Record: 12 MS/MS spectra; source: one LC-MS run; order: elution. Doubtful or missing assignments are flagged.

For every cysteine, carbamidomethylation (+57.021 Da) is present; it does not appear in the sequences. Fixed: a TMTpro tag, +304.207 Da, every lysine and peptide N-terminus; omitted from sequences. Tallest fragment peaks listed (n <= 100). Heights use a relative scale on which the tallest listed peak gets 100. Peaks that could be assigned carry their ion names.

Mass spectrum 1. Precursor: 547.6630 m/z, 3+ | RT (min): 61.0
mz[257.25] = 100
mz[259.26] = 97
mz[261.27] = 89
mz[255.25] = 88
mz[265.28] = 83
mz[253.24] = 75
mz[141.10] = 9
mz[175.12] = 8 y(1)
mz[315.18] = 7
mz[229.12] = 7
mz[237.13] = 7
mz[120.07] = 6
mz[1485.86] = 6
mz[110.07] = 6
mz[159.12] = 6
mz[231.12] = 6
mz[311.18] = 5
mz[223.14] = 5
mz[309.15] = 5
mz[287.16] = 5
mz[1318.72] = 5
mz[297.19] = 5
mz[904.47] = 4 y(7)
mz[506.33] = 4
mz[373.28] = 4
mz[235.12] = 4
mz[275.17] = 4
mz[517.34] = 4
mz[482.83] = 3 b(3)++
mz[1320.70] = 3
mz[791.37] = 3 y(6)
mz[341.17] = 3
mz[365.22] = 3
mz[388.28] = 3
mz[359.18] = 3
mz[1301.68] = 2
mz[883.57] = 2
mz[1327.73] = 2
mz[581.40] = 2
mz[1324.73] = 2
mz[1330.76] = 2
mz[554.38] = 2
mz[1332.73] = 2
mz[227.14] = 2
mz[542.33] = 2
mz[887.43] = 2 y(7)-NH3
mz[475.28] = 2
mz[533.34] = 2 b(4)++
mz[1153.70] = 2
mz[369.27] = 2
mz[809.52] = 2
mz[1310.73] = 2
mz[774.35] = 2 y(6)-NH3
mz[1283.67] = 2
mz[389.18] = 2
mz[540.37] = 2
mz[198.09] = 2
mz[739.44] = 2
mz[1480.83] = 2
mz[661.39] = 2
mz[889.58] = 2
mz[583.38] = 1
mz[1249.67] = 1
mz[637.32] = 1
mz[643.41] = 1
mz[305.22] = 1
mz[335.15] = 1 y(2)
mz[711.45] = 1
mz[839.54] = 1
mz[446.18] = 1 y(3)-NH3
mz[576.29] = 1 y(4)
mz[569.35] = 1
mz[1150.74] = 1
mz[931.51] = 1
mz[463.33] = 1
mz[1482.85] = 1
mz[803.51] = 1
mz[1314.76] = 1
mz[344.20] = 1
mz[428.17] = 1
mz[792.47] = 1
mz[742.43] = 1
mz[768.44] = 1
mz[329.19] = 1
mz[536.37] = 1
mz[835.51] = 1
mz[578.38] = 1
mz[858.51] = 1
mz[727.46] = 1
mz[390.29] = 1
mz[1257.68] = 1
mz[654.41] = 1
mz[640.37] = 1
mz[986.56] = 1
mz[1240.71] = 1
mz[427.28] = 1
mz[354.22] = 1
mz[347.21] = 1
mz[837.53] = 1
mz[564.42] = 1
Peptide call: KLNTIQCR (prob. 0.90)
Precursor mass error: -1.0 ppm | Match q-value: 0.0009

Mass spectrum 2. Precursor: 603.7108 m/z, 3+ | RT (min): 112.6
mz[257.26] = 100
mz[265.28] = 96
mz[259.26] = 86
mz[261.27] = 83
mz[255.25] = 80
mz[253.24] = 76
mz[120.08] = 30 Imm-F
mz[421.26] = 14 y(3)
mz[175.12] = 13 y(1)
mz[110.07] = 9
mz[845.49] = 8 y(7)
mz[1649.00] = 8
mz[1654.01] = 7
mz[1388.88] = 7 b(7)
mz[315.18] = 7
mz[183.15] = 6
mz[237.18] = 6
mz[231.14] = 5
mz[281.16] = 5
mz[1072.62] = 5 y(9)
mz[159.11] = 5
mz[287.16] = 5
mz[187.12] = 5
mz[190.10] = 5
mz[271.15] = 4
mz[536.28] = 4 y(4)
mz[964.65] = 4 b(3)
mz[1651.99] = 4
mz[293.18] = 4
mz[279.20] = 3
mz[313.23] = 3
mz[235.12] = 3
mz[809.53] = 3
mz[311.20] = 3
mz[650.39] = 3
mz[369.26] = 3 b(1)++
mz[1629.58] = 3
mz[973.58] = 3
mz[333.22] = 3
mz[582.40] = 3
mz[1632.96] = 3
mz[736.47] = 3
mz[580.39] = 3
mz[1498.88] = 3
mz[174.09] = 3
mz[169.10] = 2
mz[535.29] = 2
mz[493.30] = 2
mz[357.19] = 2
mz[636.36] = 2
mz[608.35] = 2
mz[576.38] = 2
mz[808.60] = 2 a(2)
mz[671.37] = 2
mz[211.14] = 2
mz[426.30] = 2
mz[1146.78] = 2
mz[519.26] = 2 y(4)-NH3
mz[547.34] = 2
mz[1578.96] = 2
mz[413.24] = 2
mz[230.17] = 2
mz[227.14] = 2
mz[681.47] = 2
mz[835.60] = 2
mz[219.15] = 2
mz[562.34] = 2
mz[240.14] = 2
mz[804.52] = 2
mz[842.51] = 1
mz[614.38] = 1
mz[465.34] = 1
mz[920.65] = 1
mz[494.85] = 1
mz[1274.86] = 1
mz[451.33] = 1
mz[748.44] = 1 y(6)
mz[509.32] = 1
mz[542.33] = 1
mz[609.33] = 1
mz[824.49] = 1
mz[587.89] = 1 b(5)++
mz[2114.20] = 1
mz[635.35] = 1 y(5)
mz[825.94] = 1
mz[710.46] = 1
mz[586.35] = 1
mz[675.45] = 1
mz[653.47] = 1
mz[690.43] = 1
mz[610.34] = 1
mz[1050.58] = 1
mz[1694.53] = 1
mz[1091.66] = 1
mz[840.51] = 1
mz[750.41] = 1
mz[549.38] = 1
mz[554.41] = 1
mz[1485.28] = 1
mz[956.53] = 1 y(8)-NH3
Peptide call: KVQPLVDVFR (prob. 0.90)
Precursor mass error: -3.5 ppm | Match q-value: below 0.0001

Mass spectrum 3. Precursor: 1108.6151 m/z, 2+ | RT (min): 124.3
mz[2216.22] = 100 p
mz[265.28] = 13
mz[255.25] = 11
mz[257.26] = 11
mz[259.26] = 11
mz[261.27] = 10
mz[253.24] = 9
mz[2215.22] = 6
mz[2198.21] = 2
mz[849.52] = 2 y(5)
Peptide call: VNSGAFTGEISPGMIK (prob. 0.60); or other (prob. 0.40)

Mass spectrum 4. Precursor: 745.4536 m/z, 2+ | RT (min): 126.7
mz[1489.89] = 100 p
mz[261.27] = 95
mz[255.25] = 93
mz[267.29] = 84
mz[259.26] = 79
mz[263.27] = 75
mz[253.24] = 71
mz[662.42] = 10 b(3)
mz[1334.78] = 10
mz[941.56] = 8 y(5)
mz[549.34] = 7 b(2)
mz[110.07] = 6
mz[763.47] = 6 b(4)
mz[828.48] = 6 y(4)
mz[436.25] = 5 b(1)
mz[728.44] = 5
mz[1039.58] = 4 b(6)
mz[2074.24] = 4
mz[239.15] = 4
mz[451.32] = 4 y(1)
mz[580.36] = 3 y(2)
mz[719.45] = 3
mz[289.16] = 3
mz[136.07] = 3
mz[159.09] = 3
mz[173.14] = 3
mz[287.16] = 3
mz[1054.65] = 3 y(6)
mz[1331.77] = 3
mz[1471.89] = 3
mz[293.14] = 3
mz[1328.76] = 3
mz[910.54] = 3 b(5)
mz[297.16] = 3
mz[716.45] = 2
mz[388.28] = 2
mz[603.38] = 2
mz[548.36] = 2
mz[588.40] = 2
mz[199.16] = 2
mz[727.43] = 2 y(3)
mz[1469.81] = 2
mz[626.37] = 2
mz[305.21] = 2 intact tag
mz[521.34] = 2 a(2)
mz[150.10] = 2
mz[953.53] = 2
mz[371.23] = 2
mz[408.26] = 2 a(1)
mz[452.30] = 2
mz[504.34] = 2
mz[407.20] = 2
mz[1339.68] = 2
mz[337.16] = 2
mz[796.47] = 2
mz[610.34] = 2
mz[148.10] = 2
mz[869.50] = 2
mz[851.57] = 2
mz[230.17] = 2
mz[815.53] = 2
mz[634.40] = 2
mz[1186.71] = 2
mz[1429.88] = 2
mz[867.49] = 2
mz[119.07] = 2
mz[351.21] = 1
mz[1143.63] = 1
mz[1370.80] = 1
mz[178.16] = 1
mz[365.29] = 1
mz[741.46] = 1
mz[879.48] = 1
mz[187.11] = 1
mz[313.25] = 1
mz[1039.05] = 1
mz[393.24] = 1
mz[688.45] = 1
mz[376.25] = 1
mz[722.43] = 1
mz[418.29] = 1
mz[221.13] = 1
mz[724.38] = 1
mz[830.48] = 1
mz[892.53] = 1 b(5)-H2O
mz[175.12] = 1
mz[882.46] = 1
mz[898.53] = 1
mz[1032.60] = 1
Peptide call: MILTFEK (prob. 0.90)
Precursor mass error: +3.7 ppm | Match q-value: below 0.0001

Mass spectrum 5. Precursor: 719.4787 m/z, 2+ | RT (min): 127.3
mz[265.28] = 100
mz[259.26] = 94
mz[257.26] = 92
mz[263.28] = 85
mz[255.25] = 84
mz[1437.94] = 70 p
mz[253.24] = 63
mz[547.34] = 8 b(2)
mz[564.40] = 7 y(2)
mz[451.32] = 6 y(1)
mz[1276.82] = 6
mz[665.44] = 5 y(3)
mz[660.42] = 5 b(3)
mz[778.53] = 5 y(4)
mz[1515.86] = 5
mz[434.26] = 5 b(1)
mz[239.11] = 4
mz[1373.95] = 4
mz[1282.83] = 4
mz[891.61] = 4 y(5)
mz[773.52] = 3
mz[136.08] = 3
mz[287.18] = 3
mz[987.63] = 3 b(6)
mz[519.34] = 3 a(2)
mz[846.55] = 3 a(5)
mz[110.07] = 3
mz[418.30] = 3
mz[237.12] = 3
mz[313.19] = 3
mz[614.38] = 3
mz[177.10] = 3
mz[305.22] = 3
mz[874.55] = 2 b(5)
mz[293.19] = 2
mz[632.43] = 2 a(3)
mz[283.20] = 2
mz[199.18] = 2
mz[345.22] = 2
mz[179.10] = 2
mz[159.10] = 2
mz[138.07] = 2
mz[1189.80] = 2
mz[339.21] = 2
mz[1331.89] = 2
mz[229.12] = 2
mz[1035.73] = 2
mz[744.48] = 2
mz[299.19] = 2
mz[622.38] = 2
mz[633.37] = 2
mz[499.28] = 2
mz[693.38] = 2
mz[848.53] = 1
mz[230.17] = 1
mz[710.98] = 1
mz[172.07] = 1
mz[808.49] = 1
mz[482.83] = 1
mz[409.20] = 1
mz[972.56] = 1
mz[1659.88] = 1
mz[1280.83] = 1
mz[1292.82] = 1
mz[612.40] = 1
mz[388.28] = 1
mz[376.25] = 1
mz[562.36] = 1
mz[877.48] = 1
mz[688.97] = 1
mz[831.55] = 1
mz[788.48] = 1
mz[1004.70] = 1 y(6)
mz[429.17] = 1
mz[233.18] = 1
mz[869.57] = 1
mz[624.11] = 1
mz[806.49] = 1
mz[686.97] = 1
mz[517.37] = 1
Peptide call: EIILTLK (prob. 0.85); or other (prob. 0.15)
Precursor mass error: -2.4 ppm | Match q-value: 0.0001

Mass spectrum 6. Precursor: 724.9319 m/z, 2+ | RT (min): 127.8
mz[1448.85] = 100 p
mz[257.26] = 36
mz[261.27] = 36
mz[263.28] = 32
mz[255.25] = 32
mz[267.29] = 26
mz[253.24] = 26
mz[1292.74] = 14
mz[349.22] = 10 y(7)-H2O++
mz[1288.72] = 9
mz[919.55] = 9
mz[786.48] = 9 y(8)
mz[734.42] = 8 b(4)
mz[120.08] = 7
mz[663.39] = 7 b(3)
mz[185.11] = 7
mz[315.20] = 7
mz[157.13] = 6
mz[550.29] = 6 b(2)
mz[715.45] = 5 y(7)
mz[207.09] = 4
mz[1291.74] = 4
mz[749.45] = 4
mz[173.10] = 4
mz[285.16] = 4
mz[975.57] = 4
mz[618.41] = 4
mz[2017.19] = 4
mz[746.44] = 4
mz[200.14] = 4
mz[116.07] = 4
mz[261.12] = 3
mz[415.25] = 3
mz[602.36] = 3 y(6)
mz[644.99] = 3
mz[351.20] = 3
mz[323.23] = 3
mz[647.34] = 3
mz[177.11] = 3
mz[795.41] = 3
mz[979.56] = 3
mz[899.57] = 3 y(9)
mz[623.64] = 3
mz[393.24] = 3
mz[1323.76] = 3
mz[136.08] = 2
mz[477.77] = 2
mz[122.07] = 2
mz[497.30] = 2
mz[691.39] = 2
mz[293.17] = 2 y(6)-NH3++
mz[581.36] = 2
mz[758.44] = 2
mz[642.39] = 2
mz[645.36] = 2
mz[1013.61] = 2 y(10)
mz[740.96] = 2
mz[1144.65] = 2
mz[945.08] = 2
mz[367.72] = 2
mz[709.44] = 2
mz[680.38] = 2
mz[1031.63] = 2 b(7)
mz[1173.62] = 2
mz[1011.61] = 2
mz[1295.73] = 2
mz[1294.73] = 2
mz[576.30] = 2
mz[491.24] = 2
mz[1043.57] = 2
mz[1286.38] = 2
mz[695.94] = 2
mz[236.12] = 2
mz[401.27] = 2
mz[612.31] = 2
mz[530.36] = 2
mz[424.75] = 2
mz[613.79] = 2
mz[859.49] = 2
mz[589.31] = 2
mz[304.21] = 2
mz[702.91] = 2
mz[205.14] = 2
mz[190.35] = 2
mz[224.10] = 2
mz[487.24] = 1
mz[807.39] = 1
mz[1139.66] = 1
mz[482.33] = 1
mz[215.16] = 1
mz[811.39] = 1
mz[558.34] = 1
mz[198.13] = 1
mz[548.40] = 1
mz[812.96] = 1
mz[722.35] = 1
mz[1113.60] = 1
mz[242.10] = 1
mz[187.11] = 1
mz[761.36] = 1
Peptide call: MNLAIALTAAR (prob. 0.90)
Precursor mass error: -0.9 ppm | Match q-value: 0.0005

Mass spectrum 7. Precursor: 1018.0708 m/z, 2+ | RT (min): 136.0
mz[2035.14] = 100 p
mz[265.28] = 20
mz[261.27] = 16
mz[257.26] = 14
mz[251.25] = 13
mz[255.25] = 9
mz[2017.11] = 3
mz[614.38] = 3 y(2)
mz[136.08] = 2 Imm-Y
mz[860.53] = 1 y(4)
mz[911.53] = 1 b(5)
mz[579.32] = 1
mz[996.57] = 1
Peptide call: TTQIYTYFVYK (prob. 0.90)
Precursor mass error: -2.6 ppm | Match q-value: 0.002

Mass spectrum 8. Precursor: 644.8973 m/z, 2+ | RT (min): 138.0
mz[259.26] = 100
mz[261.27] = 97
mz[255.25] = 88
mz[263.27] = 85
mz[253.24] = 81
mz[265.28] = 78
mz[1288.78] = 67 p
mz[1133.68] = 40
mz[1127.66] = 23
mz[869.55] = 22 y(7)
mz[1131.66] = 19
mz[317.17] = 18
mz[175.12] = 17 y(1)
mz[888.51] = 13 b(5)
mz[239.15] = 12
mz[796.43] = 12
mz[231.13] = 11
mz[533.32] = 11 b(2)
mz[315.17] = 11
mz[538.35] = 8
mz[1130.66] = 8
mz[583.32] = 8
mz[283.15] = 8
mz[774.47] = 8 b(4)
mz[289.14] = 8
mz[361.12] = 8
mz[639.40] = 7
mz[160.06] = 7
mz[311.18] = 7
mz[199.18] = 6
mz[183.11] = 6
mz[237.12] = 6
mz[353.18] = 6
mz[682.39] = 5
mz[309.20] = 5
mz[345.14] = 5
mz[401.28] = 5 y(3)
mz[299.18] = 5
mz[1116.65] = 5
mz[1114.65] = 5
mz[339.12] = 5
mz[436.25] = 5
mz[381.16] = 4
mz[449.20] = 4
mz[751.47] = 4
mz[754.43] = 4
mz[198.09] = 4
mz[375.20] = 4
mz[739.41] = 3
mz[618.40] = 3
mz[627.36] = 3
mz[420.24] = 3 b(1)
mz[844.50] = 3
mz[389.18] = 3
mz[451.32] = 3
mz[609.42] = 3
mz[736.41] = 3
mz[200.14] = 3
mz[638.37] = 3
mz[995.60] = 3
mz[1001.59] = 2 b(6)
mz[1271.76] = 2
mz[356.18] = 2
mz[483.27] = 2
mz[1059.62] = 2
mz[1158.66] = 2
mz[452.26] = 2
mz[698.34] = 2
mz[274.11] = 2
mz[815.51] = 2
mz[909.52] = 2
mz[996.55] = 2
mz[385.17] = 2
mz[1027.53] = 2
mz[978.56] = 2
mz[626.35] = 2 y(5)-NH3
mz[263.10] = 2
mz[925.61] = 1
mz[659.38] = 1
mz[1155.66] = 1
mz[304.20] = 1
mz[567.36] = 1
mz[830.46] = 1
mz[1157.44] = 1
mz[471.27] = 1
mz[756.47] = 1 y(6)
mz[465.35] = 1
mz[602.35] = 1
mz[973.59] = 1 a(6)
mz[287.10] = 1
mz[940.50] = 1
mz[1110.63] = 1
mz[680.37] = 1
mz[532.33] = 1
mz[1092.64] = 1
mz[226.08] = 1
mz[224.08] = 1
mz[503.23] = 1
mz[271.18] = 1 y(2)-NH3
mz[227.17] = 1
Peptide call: DLLQNLLR (prob. 0.90)
Precursor mass error: -2.7 ppm | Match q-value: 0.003

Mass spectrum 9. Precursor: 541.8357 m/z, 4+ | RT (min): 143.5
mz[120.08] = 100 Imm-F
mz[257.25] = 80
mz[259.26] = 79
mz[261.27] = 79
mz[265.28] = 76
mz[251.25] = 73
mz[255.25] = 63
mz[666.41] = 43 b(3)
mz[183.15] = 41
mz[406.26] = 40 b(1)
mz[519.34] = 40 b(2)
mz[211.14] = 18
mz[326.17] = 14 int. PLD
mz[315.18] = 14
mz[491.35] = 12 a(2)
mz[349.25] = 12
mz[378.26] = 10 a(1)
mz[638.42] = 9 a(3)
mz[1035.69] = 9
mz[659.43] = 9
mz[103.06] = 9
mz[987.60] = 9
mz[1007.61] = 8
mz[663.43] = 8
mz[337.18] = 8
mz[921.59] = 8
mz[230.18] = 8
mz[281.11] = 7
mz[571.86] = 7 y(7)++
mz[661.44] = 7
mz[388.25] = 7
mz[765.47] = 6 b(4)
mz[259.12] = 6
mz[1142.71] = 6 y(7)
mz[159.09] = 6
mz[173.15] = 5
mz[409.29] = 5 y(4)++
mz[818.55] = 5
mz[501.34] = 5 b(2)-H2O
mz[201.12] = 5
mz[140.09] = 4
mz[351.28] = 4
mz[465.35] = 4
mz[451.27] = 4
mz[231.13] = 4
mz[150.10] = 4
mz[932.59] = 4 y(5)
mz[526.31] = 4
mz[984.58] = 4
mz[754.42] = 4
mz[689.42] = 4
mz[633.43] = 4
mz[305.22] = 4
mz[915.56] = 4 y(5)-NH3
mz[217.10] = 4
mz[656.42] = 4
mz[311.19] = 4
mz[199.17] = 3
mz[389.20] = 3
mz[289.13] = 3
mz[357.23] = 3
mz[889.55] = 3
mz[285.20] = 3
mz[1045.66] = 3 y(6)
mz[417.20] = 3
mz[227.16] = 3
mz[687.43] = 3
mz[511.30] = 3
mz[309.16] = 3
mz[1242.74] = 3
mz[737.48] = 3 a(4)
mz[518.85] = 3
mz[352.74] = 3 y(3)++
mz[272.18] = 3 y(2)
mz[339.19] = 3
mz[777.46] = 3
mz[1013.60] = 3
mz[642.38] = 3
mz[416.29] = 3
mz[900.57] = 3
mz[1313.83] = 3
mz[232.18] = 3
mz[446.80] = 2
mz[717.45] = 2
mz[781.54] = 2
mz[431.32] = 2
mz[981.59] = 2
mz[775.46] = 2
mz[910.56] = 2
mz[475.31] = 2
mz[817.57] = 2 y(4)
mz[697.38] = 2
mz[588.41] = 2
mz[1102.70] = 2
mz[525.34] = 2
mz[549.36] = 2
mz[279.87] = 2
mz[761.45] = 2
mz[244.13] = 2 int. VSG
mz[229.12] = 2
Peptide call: TLFVSGLPLDIKPR (prob. 0.99)
Precursor mass error: -6.4 ppm | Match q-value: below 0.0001

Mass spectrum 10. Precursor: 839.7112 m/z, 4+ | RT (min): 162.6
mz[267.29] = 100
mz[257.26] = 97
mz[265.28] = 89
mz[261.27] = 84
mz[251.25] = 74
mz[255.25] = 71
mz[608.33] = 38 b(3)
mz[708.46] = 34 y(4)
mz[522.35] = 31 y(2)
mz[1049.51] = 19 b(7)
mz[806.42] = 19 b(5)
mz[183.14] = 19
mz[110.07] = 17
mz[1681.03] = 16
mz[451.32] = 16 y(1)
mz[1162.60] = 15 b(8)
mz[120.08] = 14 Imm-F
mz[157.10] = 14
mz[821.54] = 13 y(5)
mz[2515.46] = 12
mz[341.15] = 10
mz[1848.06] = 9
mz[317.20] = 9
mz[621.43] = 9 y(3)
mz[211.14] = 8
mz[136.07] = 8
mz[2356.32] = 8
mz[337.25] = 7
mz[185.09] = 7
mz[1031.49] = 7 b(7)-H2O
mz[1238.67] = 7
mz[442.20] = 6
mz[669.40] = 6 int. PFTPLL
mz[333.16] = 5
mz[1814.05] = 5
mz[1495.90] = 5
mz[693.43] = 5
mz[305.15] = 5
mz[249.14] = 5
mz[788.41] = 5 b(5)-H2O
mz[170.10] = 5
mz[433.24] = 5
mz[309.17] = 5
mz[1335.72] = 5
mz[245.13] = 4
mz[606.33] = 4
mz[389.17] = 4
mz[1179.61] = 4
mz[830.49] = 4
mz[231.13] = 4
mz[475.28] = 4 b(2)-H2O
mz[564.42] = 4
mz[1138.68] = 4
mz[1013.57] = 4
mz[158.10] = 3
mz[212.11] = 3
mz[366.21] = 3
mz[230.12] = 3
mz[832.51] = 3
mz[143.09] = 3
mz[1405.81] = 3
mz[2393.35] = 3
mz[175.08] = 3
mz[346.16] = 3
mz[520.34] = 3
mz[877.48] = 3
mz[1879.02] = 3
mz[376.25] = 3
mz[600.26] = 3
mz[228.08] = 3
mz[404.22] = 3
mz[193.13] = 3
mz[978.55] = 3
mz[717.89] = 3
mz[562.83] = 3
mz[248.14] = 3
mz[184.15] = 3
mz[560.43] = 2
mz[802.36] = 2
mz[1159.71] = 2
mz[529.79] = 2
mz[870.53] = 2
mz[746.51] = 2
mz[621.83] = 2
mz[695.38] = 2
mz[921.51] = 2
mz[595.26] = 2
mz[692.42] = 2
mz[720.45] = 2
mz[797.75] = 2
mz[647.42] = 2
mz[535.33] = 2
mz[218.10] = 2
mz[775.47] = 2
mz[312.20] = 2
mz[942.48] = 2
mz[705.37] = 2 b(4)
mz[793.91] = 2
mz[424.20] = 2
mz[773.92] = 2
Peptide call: TSDPTQDLPFTPLLSPSSSTSALSVAK (prob. 0.90)
Precursor mass error: +3.0 ppm | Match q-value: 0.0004

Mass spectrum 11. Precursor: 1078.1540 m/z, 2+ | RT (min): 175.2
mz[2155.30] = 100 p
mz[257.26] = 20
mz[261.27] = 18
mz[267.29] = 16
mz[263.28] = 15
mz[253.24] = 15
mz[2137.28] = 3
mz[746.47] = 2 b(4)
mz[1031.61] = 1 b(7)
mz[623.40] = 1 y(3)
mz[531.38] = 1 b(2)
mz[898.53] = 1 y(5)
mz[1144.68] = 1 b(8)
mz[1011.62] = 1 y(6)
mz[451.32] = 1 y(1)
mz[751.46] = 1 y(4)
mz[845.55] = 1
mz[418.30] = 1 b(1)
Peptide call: LLSQVADILFQTAK (prob. 0.90)
Precursor mass error: +1.2 ppm | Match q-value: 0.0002

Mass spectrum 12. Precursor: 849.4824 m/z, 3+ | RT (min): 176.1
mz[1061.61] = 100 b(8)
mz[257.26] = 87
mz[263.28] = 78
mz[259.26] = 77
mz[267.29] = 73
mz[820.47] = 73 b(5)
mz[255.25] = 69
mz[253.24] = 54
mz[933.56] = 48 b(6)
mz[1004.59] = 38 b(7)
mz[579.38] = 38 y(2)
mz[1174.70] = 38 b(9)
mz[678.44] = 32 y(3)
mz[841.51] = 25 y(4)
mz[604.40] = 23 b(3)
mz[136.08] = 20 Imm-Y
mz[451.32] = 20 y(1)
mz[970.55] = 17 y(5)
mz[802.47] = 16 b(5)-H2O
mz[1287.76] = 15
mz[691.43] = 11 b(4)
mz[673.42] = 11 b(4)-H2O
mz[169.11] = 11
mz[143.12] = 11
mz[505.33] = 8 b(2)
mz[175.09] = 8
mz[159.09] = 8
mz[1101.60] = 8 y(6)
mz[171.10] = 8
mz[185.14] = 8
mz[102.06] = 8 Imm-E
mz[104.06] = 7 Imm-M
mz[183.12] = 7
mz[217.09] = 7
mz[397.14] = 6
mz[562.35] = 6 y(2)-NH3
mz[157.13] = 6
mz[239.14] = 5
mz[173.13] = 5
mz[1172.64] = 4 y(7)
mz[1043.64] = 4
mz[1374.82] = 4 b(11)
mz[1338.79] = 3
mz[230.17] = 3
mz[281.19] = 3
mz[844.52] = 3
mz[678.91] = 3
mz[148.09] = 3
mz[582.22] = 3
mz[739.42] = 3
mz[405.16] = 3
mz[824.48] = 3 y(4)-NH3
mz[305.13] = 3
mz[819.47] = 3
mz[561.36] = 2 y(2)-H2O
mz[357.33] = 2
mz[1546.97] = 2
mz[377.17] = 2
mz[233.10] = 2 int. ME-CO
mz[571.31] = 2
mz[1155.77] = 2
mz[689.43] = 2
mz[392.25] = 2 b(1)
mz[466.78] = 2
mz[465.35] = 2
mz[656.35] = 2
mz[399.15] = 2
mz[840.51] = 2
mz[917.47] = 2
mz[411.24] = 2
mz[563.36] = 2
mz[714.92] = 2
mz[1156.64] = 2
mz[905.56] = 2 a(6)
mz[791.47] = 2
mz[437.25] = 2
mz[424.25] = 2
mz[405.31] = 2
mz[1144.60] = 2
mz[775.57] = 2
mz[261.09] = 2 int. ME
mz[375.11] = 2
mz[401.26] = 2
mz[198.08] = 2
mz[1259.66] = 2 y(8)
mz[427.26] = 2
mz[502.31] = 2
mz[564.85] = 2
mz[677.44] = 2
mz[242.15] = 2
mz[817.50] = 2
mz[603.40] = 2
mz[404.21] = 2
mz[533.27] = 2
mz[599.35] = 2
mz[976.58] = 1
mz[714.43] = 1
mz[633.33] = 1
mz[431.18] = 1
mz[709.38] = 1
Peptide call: SIVSELAGLLSAMEYVQK (prob. 0.99)
Precursor mass error: -2.7 ppm | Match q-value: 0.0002

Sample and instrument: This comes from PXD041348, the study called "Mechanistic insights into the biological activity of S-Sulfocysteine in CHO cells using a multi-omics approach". The sample analysed here came from Cricetulus griseus. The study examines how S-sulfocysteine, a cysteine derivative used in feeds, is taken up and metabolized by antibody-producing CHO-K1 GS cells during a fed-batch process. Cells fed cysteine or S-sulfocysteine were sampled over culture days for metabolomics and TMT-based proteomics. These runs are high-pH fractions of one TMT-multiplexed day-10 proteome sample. Sample details: run type: fraction series; strain: CHO-K1 GS; material: cells; extract: tryptic peptides, high pH reversed-phase fraction; fraction: fraction 4. For digestion, trypsin was used. Acquisition instrument: timsTOF Pro.